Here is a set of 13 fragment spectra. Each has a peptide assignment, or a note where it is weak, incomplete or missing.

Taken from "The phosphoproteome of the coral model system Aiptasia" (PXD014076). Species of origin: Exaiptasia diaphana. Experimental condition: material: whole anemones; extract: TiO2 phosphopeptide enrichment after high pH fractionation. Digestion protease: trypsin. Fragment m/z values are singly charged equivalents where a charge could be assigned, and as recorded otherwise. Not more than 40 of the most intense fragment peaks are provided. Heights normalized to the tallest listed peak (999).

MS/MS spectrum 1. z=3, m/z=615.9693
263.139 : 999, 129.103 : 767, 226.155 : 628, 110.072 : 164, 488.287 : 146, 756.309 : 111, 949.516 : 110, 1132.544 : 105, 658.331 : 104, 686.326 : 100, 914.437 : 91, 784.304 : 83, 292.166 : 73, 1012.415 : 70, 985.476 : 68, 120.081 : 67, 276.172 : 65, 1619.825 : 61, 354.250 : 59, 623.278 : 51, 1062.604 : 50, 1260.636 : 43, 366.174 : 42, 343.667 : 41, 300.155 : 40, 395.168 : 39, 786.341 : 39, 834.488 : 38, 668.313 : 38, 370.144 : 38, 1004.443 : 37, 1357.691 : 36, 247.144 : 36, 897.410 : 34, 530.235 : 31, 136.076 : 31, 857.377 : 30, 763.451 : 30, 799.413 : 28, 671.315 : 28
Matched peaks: 914.437 y7, 226.155 b2, 129.103 y1-H2O, 897.410 y7-NH3, 1619.825 y14-H3PO4, 834.488 b8-H3PO4, 136.076 immonium Y
Assignment: KPPKNTVS(ph)SDVYRM(ox)K (40%) or KPPKNT(ph)VSSDVYRM(ox)K (20%) or none of these (40%)
Too few site-determining ions to place the modification firmly.

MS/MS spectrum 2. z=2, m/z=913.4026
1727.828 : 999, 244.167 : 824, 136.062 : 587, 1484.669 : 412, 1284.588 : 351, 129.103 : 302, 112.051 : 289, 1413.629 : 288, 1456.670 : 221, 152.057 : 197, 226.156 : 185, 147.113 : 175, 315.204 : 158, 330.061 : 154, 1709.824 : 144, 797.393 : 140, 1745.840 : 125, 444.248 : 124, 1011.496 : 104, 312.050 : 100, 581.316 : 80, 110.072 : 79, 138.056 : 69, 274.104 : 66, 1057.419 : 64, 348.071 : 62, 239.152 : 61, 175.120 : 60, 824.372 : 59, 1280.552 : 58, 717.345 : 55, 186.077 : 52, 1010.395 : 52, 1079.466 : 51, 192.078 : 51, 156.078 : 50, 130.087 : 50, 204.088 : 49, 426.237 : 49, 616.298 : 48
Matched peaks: 147.113 y1, 244.167 y2, 315.204 y3, 444.248 y4, 616.298 y6, 717.345 y7, 1010.395 b8, 129.103 y1-H2O, 130.087 y1-NH3, 226.156 y2-H2O, 426.237 y4-H2O, 239.152 b2-NH3, 581.316 b5-H3PO4, 797.393 b7-H3PO4, 1011.496 b9-H3PO4, 1284.588 b12-H3PO4, 1413.629 b13-H3PO4, 1484.669 b14-H3PO4, 274.104 internal TGD
Assignment: VRQQS(ph)TDDVTGDEAPK (80%) or VRQQST(ph)DDVTGDEAPK (20%)
Too few site-determining ions to place the modification firmly.

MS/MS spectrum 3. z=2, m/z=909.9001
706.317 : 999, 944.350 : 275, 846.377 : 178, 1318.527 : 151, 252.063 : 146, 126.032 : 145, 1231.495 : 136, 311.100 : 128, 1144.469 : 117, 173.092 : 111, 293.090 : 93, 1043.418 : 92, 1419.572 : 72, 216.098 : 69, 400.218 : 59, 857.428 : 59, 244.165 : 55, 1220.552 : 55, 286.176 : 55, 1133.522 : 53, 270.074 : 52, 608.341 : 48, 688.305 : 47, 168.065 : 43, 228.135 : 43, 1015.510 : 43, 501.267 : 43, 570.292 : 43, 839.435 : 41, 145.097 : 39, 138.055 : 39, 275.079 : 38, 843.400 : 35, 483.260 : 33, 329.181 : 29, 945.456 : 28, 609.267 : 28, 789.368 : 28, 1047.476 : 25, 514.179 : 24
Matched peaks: 244.165 y2, 609.267 y5, 706.317 y6, 944.350 y8, 1043.418 y9, 1144.469 y10, 1231.495 y11, 1318.527 y12, 1419.572 y13, 173.092 b2, 286.176 b3, 400.218 b4, 501.267 b5, 608.341 y6-H3PO4, 688.305 y6-H2O, 846.377 y8-H3PO4, 1133.522 y11-H3PO4, 1220.552 y12-H3PO4, 483.260 b5-H2O, 570.292 b6-H2O, 857.428 b9-H2O, 1015.510 b11-H3PO4, 145.097 a2, 216.098 internal NT, 228.135 internal LN, 329.181 internal LNT
Assignment: TALNTSSTVGT(ph)PPTS(ph)PK (90%) or TALNTSSTVGT(ph)PPT(ph)SPK (10%)
Too few site-determining ions to place the modification firmly.

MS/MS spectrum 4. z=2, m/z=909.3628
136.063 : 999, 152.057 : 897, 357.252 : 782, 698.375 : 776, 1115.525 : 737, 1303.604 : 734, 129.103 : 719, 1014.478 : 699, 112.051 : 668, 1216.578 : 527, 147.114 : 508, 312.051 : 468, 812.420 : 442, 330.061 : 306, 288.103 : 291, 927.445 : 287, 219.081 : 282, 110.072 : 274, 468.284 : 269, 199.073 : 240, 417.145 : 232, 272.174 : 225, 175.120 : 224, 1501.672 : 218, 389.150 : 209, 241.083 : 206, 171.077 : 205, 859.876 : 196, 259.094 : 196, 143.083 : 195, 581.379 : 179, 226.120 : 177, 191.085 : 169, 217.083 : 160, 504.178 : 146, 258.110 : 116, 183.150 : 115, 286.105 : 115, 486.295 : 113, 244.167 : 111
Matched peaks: 147.114 y1, 357.252 y3, 486.295 y4, 698.375 y6, 812.420 y7, 927.445 y8, 1014.478 y9, 1115.525 y10, 1216.578 y11, 1303.604 y12, 219.081 b2, 129.103 y1-H2O, 468.284 y4-H2O, 1501.672 y14-H3PO4, 288.103 b3-H3PO4, 417.145 b4-H3PO4, 504.178 b5-H3PO4, 191.085 a2, 199.073 internal ES-H2O, 217.083 internal ES
Assignment: SMS(ph)ESTTSDNPDEPLK (95%)

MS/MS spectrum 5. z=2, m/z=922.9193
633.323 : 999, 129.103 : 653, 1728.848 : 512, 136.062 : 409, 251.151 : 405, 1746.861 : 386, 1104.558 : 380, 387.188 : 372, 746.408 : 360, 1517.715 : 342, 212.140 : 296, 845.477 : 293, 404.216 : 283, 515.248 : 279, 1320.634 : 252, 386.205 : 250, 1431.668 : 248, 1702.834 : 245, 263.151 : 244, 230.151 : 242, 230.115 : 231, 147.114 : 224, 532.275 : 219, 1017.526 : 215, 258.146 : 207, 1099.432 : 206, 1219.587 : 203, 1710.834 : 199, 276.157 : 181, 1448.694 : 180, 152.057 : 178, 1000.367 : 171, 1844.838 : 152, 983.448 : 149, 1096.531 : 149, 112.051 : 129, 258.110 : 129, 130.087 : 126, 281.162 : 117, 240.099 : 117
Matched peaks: 147.114 y1, 276.157 y2, 404.216 y3, 532.275 y4, 633.323 y5, 746.408 y6, 845.477 y7, 1017.526 y9, 1104.558 y10, 1219.587 y11, 1320.634 y12, 1448.694 y13, 230.151 b2, 1000.367 b9, 1099.432 b10, 129.103 y1-H2O, 130.087 y1-NH3, 258.146 y2-H2O, 386.205 y3-H2O, 387.188 y3-NH3, 515.248 y4-NH3, 1431.668 y13-NH3, 1517.715 y14-H3PO4, 212.140 b2-H2O, 1844.838 parent, 230.115 internal QT, 240.099 internal QE-H2O, 258.110 internal QE
Assignment: KTS(ph)QTDSGDVITQQEK (95%)

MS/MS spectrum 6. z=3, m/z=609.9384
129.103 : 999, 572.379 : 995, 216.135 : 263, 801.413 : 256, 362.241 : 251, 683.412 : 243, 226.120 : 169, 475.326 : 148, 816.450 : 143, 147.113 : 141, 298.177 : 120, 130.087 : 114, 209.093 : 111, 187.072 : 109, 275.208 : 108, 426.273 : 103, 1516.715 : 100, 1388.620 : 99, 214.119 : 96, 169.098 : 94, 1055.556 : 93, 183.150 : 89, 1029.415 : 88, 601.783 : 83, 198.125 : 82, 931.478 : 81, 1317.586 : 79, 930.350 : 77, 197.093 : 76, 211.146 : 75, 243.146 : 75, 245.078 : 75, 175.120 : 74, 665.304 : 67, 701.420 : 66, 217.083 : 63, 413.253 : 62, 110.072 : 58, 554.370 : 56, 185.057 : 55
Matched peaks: 147.113 y1, 275.208 y2, 362.241 y3, 475.326 y4, 572.379 y5, 701.420 y6, 816.450 y7, 931.478 y8, 214.119 b2, 413.253 b4, 129.103 y1-H2O, 130.087 y1-NH3, 554.370 y5-H2O, 683.412 y6-H2O, 601.783 y11-H3PO4²⁺, 1317.586 y12-H3PO4, 1388.620 y13-H3PO4, 1516.715 y14-H3PO4, 197.093 b2-NH3, 198.125 b4-H2O²⁺, 1029.415 b10-H3PO4, 183.150 internal PL-CO, 187.072 internal AD, 211.146 internal PL, 216.135 internal SK, 217.083 internal DE-CO, 243.146 internal NK, 245.078 internal DE, 298.177 internal PLS, 426.273 internal PLSK
Assignment: VNKADDS(ph)SDDEPLSKK (50%) or VNKADDSS(ph)DDEPLSKK (45%)
Too few site-determining ions to place the modification firmly.

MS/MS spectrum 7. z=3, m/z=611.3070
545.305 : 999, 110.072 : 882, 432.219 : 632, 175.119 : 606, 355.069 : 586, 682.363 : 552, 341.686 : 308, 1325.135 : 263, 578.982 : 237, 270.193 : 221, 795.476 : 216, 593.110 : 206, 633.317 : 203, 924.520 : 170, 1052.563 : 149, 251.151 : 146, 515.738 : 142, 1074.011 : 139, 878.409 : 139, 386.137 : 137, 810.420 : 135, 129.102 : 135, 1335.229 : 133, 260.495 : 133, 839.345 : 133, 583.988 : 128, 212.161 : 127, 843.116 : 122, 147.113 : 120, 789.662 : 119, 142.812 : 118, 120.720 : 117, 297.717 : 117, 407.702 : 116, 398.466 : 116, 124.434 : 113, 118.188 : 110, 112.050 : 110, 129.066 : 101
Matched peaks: 175.119 y1, 432.219 y3, 545.305 y4, 682.363 y5, 341.686 y5²⁺, 810.420 y6, 270.193 b2, 633.317 b5-H2O, 795.476 b7-H3PO4, 924.520 b8-H3PO4, 251.151 internal HI, 110.072 immonium H
Assignment: RLS(ph)LTLEEQHIQER (85%) or RLSLT(ph)LEEQHIQER (15%)
Too few site-determining ions to place the modification firmly.

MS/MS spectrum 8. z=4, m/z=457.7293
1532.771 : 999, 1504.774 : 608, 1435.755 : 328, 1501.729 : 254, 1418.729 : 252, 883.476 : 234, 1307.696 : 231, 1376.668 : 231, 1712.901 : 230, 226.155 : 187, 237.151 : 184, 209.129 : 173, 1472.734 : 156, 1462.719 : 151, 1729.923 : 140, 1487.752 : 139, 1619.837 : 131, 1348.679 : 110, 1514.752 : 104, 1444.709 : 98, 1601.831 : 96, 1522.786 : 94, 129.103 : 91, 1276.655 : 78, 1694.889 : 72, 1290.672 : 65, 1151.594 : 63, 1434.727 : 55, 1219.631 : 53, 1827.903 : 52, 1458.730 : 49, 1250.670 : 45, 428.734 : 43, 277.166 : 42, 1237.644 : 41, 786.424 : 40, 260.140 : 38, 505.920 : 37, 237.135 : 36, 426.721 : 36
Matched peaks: none made
Assignment: unassigned

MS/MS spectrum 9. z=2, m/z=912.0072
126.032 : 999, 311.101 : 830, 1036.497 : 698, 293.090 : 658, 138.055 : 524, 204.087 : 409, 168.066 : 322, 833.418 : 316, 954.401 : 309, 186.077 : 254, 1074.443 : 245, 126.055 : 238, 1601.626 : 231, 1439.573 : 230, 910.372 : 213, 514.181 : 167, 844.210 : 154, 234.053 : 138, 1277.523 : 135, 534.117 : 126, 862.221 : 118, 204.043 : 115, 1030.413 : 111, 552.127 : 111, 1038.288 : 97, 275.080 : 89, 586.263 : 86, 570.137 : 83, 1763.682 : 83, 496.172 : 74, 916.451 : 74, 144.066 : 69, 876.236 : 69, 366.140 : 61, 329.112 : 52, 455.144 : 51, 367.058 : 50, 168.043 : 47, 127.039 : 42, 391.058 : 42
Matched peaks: none made
Assignment: none found

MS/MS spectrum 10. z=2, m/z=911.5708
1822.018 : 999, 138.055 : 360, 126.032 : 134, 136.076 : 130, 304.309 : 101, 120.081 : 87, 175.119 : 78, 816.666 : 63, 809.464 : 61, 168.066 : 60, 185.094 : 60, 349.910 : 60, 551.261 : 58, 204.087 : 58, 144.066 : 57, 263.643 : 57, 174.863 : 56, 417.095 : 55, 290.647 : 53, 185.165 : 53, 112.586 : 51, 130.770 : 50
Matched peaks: none made
Assignment: none found

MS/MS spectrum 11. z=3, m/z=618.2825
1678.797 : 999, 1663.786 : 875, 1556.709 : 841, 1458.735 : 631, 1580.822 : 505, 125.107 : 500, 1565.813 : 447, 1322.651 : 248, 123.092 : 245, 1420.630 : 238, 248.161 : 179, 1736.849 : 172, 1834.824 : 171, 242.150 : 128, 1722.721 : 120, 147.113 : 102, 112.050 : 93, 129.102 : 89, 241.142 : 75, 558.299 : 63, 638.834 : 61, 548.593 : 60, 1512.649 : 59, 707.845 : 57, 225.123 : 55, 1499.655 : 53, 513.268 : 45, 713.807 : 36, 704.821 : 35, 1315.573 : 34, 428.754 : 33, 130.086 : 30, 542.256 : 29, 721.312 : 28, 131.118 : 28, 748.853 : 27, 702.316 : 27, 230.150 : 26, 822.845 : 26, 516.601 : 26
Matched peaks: none made
Assignment: no peptide assigned

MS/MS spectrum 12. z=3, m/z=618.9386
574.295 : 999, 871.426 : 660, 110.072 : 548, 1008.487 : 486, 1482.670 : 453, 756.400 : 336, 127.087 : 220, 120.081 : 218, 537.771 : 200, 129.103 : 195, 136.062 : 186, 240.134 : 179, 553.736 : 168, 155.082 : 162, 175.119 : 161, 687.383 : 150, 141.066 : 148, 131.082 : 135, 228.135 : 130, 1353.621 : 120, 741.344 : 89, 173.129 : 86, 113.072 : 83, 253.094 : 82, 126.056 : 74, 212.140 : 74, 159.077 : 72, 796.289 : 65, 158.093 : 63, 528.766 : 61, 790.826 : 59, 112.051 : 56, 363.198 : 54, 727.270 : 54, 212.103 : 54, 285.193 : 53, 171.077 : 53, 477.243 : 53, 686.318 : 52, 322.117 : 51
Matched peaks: 175.119 y1, 363.198 y3, 477.243 y4, 574.295 y5, 687.383 y6, 553.736 y9²⁺, 159.077 b2, 158.093 y1-NH3, 756.400 y7-H3PO4, 871.426 y8-H3PO4, 1008.487 y9-H3PO4, 686.318 y12-H3PO4²⁺, 790.826 y13-NH3²⁺, 141.066 b2-H2O, 240.134 b3-H2O, 131.082 a2, 212.103 internal PN, 228.135 internal VQ, 253.094 internal HD, 110.072 immonium H, 120.081 immonium F
Assignment: GTVQESFHDS(ph)LPNTSR (99%)

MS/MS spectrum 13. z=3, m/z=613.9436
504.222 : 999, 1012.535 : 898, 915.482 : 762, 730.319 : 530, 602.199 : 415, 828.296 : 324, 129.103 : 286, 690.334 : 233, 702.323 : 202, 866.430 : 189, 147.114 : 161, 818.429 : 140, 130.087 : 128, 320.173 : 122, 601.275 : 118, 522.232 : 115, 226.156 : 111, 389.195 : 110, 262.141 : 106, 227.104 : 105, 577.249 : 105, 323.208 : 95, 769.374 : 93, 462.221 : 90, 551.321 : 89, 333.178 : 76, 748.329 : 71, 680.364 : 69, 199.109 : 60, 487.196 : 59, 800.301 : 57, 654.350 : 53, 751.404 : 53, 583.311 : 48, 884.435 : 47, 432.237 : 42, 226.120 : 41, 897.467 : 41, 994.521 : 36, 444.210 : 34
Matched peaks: 147.114 y1, 262.141 y2, 333.178 y3, 462.221 y4, 577.249 y5, 690.334 y6, 818.429 y7, 915.482 y8, 1012.535 y9, 320.173 b2, 602.199 b4, 828.296 b6, 129.103 y1-H2O, 130.087 y1-NH3, 444.210 y4-H2O, 897.467 y8-H2O, 994.521 y9-H2O, 389.195 b3-H3PO4, 504.222 b4-H3PO4, 601.275 b5-H3PO4, 730.319 b6-H3PO4, 583.311 b10-H3PO4²⁺, 800.301 a6, 199.109 internal PE-CO, 226.156 internal PK, 227.104 internal PE, 323.208 internal PPK, 551.321 internal PPKLD, 654.350 internal PKLDEA, 680.364 internal PPKLDE
Assignment: RYS(ph)DPEPPKLDEADK (99%)